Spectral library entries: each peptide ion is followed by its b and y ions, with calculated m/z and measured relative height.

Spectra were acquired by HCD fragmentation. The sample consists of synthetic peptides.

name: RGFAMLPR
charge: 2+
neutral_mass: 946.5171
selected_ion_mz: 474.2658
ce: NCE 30
peak_list:
  - [175.119, 52, "y1+"]
  - [272.172, 19, "y2+"]
  - [385.256, 9, "y3+"]
  - [432.235, 10, "b4+"]
  - [516.296, 10, "y4+"]
  - [563.276, 47, "b5+"]
  - [587.333, 18, "y5+"]
  - [676.360, 100, "b6+"]
  - [734.402, 22, "y6+"]
  - [773.413, 22, "b7+"]
  - [791.423, 76, "y7+"]

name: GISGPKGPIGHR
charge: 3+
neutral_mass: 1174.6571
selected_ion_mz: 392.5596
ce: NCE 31
peak_list:
  - [171.113, 19, "b2+"]
  - [175.119, 24, "y1+"]
  - [258.145, 3, "b3+"]
  - [312.178, 6, "y2+"]
  - [318.682, 4, "y6++"]
  - [369.199, 22, "y3+"]
  - [382.730, 3, "y7++"]
  - [412.219, 4, "b5+"]
  - [431.256, 17, "y8++"]
  - [459.767, 21, "y9++"]
  - [482.283, 5, "y4+"]
  - [503.283, 100, "y10++"]
  - [540.314, 4, "b6+"]
  - [579.336, 18, "y5+"]
  - [597.336, 12, "b7+"]
  - [636.358, 53, "y6+"]
  - [764.453, 10, "y7+"]

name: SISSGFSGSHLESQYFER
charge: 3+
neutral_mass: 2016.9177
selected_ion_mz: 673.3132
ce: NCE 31
peak_list:
  - [175.119, 26, "y1+"]
  - [201.123, 63, "b2+"]
  - [226.119, 15, "y3++"]
  - [304.162, 8, "y2+"]
  - [451.230, 13, "y3+"]
  - [604.788, 19, "y9++"]
  - [614.293, 13, "y4+"]
  - [648.304, 5, "y10++"]
  - [676.815, 16, "y11++"]
  - [720.331, 52, "y12++"]
  - [742.352, 8, "y5+"]
  - [793.865, 30, "y13++"]
  - [822.376, 58, "y14++"]
  - [829.384, 31, "y6+"]
  - [865.892, 46, "y15++"]
  - [909.408, 100, "y16++"]
  - [958.427, 42, "y7+"]
  - [1071.510, 25, "y8+"]
  - [1208.569, 13, "y9+"]
  - [1295.601, 5, "y10+"]
  - [1352.623, 7, "y11+"]
  - [1439.655, 10, "y12+"]

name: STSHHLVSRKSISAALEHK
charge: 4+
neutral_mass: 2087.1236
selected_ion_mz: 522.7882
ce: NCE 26
peak_list:
  - [147.113, 59, "y1+"]
  - [189.087, 19, "b2+"]
  - [263.653, 5, "y4++"]
  - [284.172, 24, "y2+"]
  - [299.171, 13, "y5++"]
  - [334.690, 9, "y6++"]
  - [378.206, 19, "y7++"]
  - [413.214, 7, "y3+"]
  - [474.260, 11, "b13+++"]
  - [478.264, 8, "y9++"]
  - [497.939, 23, "b14+++"]
  - [513.639, 9, "y14+++"]
  - [521.618, 27, "b15+++"]
  - [559.325, 41, "y15+++"]
  - [597.336, 30, "y5+"]
  - [602.327, 20, "b17+++"]
  - [605.011, 21, "y16+++"]
  - [634.022, 100, "y17+++"]
  - [648.013, 22, "b18+++"]
  - [667.370, 23, "b12++"]
  - [667.704, 18, "y18+++"]
  - [668.373, 27, "y6+"]
  - [746.405, 12, "b14++"]
  - [755.405, 19, "y7+"]
  - [781.924, 15, "b15++"]
  - [838.466, 10, "b16++"]
  - [838.484, 10, "y15++"]
  - [902.987, 13, "b17++"]